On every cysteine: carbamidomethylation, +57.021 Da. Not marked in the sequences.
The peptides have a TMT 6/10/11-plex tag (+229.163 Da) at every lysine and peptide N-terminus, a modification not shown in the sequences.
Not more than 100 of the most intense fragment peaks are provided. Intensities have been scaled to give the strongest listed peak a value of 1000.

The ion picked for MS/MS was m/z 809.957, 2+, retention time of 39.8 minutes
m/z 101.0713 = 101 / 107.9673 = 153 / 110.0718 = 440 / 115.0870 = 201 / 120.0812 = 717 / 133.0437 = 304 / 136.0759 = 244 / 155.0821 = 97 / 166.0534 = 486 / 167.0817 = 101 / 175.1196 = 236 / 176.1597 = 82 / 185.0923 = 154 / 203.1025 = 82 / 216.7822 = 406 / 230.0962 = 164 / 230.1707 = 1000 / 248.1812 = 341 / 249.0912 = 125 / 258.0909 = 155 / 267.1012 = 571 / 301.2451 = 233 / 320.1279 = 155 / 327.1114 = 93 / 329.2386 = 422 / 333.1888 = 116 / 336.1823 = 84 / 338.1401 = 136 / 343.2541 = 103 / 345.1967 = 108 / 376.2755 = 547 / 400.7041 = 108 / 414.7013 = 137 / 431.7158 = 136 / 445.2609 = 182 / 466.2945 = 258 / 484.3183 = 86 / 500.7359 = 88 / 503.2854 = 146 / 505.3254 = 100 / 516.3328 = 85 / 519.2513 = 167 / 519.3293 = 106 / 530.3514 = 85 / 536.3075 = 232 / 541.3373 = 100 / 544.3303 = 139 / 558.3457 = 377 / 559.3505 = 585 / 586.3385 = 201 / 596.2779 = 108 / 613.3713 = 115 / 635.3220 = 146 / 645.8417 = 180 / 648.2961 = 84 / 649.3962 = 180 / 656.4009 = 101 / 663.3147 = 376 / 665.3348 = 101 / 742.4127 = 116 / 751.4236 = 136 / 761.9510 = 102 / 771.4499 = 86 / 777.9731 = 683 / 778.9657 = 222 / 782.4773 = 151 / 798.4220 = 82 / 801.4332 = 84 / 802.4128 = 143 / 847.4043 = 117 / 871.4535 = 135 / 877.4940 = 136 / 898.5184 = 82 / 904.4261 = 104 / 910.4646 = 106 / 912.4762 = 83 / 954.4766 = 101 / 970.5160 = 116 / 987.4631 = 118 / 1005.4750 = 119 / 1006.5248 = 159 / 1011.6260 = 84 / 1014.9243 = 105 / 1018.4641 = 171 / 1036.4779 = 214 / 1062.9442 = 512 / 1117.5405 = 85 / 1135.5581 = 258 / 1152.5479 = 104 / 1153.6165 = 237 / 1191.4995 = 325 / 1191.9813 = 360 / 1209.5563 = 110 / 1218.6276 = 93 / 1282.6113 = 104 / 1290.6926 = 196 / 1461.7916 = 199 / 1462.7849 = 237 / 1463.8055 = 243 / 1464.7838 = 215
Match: VHFEEVLCK, confident
Theoretical neutral mass: 1617.8954 Da | Explained intensity: 29% | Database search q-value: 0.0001 | From protein: Protein Niban 2 (Niban2, B4F7E8) | Position in protein: 285-293 | Neutral mass: 1617.899 Da | Order taken from the database: none
Ion assignments: 110.07 is immonium H, 120.08 is immonium F, 133.04 is immonium C(cam), 230.17 is tag ion, 301.25 is a1, 329.24 is b1, 376.28 is y1, 466.29 is b2, 536.31 is y2, 613.37 is b3, 645.84 is y8^2+, 649.40 is y3, 742.41 is b4, 801.43 is prec-17^2+, 871.45 is b5, 877.49 is y5, 970.52 is b6, 1006.52 is y6, 1153.62 is y7, 1290.69 is y8

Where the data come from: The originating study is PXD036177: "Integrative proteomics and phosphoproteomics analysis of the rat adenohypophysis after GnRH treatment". The origin of the sample is Rattus norvegicus. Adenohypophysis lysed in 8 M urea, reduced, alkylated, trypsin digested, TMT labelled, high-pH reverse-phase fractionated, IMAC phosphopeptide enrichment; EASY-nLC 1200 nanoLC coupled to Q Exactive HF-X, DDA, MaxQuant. Sample details: material: adenohypophysis; multiplexed conditions: negative control and GnRH (gonadorelin) treated. The enzyme used for digestion was trypsin. Dissociation method: HCD.